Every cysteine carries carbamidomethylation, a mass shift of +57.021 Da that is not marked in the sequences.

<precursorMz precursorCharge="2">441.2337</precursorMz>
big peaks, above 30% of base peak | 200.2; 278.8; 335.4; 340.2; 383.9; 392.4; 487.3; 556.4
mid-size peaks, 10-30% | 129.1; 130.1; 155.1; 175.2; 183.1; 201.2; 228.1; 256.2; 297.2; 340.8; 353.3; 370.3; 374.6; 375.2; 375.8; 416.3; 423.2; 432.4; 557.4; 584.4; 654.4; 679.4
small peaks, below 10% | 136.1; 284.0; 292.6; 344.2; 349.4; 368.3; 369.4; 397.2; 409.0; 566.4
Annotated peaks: 175.2 y1 +R; 416.3 y3 +LK; 487.3 y4 +A; 654.4 y5 +S[+79.9663]; 228.1 b2 +NI; 556.4 y5-H3PO4; 278.8 y5-H3PO4++; 335.4 y6-H3PO4++; 297.2 b3-H3PO4; 368.3 b4-H3PO4; 200.2 a2; 392.4 precursor-H3PO4++; 432.4 precursor-H2O++; 557.4 y5-H3PO4 isotope
Plausible peptides:
* NIS[+79.9663]ALKR - 99%
Modified residues: phosphorylation on S3 | Calculated mass: 880.4532 Da | Precursor error: -0.4 ppm | Source protein: TBC1 domain family member 9B (TBC1D9B, Q66K14) | Protein positions: 273-279 | Order not fixed by the main ion series: N1-I2, L5-K6

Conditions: Organism of origin: Homo sapiens. Conditions of this sample: material: fresh frozen brain tissue; clinical group: normal brain. The mass spectrometer used for acquisition was Orbitrap Fusion Lumos. Fragment m/z values are accurate only to about 0.5.